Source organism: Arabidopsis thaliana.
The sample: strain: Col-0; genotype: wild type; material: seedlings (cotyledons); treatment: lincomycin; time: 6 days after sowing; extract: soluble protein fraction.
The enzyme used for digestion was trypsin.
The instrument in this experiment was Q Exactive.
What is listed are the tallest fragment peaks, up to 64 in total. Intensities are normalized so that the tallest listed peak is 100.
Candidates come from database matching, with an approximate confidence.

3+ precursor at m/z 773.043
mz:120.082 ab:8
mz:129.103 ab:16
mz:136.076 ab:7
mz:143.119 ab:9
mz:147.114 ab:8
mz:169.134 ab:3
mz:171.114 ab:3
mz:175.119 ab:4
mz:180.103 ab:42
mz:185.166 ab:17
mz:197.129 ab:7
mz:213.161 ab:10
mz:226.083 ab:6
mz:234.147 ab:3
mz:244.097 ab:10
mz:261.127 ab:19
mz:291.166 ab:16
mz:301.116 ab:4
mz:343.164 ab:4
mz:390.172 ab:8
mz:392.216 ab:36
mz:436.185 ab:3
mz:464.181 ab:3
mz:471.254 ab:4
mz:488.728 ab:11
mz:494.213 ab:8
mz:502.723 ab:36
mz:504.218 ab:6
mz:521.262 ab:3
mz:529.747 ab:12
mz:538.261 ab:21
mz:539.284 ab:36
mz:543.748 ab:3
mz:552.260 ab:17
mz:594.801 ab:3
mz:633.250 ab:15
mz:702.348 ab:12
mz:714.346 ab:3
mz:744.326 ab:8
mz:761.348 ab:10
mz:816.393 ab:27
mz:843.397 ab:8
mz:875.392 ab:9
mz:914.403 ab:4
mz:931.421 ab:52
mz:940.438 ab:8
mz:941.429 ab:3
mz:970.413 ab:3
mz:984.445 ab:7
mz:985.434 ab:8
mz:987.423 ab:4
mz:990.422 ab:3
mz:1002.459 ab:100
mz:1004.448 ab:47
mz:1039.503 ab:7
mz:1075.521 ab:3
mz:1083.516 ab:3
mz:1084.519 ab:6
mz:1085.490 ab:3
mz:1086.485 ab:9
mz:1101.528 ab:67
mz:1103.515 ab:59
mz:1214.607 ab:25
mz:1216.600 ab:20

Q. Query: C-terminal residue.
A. The residue is lysine (K).

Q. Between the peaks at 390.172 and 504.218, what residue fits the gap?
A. It works out to 114.046, which fits asparagine (N) (residue mass 114.043).

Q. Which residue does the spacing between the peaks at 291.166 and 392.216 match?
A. The distance between the peaks is 101.050, which fits the residue mass of threonine (T), 101.048.

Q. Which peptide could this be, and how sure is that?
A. LM(ox)ENEKNEVIVADNYFTGSK
Reliability: confident
Close rivals: none

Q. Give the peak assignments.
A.
147.114	y1
234.147	y2
291.166	y3
392.216	y4
539.284	y5
702.348	y6
816.393	y7
931.421	y8
1002.459	y9
1101.528	y10
1214.607	y11
261.127	b2
390.172	b3
504.218	b4
633.250	b5
761.348	b6
875.392	b7
1004.448	b8
502.723	b8²⁺
1103.515	b9
552.260	b9²⁺
1216.600	b10
129.103	y1-H2O
343.164	y6-NH3²⁺
914.403	y8-NH3
984.445	y9-H2O
985.434	y9-NH3
1083.516	y10-H2O
1084.519	y10-NH3
197.129	b2-CH4SO
744.326	b6-NH3
940.438	b8-CH4SO
987.423	b8-NH3
494.213	b8-NH3²⁺
1085.490	b9-H2O
1086.485	b9-NH3
543.748	b9-NH3²⁺
1075.521	a9
143.119	int(VA-CO)
171.114	int(VA)
185.166	int(VI-CO)
213.161	int(VI)
301.116	int(ADN)
464.181	int(ADNY)
120.082	immonium F
136.076	immonium Y

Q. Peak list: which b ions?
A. b2, b3, b4, b5, b6, b7, b8, b9 and b10.

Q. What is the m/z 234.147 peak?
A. The ion y2 accounts for m/z 234.147: the last 2 residues (SK), charge 1+.

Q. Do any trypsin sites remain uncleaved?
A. Missed cleavage count: 1; located after K6.